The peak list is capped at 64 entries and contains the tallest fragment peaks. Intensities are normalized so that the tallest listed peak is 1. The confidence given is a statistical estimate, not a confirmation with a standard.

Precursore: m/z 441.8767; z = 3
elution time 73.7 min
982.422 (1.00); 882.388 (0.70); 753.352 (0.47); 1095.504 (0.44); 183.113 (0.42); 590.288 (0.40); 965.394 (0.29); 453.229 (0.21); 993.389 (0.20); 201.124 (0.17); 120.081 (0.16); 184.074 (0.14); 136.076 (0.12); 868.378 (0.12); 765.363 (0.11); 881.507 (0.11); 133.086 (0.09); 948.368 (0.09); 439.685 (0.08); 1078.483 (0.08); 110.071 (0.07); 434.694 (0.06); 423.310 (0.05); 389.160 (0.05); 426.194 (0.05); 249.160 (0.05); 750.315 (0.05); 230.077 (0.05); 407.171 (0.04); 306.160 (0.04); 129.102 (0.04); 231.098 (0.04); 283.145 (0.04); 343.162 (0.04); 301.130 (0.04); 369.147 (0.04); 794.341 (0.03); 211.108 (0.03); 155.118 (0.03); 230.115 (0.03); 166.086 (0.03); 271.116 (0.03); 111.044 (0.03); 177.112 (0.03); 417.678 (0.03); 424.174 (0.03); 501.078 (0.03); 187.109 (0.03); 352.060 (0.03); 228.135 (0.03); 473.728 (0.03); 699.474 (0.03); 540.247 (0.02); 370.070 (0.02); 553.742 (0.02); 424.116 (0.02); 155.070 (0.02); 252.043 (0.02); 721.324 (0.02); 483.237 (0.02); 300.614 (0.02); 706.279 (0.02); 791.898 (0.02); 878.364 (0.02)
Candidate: EVINDYHFRM
Est. probability: 99%
Next best: none in contention
Modifications: none | Chemical formula: C59H86N16O17S | Monoisotopic mass: 1322.6078 Da | Matched intensity: 56% | Bonds covered: 7 of 9 | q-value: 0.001 | Organism: Homo sapiens
Annotated peaks:
mz,ion
306.16,y2 +RM
453.23,y3 +F
590.29,y4 +H
753.35,y5 +Y
868.38,y6 +D
434.69,y6^2
982.42,y7 +N
1095.50,y8 +I
965.39,y7-NH3
1078.48,y8-NH3
211.11,b2-H2O
201.12,a2
228.14,internal-IN
230.08,internal-ND
301.13,internal-YH
343.16,internal-IND
110.07,imm. H
120.08,imm. F
136.08,imm. Y

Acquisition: The analysed material came from Homo sapiens. Sample details: material: primary tumor tissue (colon); clinical group: colorectal adenocarcinoma; extract: HLA class I peptides (W6/32 immunoprecipitation). The experiment did not involve protease digestion of the sample. Instrument = Orbitrap Ascend.